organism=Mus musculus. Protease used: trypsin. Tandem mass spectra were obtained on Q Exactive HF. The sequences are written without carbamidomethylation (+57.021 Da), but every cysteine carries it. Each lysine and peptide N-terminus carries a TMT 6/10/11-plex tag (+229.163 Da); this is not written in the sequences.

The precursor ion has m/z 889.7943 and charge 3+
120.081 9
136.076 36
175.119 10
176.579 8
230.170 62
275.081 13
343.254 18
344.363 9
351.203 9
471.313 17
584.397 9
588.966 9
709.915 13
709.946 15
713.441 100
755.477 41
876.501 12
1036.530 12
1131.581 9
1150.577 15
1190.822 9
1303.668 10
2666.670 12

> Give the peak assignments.
* 175.119 = y1
* 755.477 = y7
* 1131.581 = y10
* 1303.668 = y12
* 343.254 = b1
* 471.313 = b2
* 584.397 = b3
* 713.441 = b4
* 876.501 = b5
* 1036.530 = b6
* 1150.577 = b7
* 275.081 = internal-CN
* 136.076 = imm Y
* 230.170 = tag ion

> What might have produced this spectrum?
LQLEYCNLTATSCEPLASVLR, probability 0.99

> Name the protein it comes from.
Ribonuclease inhibitor (Rnh1, Q91VI7), residues 142 to 162.

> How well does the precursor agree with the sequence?
The mass error is 0.0 ppm, as the calculated m/z is 889.7943.